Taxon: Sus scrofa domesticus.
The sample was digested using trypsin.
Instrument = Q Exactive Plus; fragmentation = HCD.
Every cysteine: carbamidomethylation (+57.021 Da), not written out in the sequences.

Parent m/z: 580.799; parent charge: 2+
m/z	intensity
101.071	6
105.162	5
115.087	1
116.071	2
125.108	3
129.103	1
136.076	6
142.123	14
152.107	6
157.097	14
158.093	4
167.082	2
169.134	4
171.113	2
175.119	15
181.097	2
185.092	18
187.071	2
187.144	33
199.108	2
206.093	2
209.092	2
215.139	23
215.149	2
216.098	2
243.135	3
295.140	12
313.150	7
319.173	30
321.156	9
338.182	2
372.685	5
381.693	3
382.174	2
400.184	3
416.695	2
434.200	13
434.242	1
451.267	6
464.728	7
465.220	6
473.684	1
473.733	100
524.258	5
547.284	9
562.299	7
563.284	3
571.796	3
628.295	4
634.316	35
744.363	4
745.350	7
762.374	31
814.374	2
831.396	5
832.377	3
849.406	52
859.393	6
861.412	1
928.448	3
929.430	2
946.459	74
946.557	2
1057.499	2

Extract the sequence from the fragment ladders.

The 2+ precursor at m/z 580.799 corresponds to a neutral mass of 1159.583 Da.

y ladder (C-terminus first), start = water + proton (19.018):
y1 175.119: +156.101 = R
y3 319.173: +144.054 = maybe G + S; order not shown
y4 434.200: +115.027 = D
y5 547.284: +113.084 = L/I
y6 634.316: +87.032 = S
y7 762.374: +128.058 = Q
y8 849.406: +87.032 = S
y9 946.459: +97.053 = P
Taking the last y ion from MH+ leaves 214.13 = maybe L/I + T; order not shown

These singly charged ions give only part of the sequence: [214.13 Da]PSQSLD[144.054 Da]R. Any L could be I.

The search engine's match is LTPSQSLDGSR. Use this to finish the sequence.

214.13: LT, 214.132 by calculation
144.054: GS, 144.053 by calculation
The peptide's calculated mass is 1159.583 Da.

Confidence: 99%
Labelled peaks: 101.071 imm Q, 157.097 int. PS-CO, 158.093 y_1-NH3, 167.082 int. PS-H2O, 171.113 int. TP-CO, 175.119 y_1, 181.097 int. TP-H2O, 185.092 int. PS, 187.144 a_2, 199.108 int. TP, 215.139 b_2, 216.098 int. SQ, 295.140 int. PSQ-H2O, 313.150 int. PSQ, 319.173 y_3, 372.685 y_7-H2O(2+), 381.693 y_7(2+), 400.184 int. PSQS, 416.695 y_8-NH3(2+), 434.200 y_4, 464.728 y_9-H2O(2+), 465.220 y_9-NH3(2+), 473.733 y_9(2+), 524.258 y_10(2+), 547.284 y_5, 571.796 prec-H2O(2+), 628.295 int. PSQSLD, 634.316 y_6, 744.363 y_7-H2O, 745.350 y_7-NH3, 762.374 y_7, 831.396 y_8-H2O, 832.377 y_8-NH3, 849.406 y_8, 928.448 y_9-H2O, 929.430 y_9-NH3, 946.459 y_9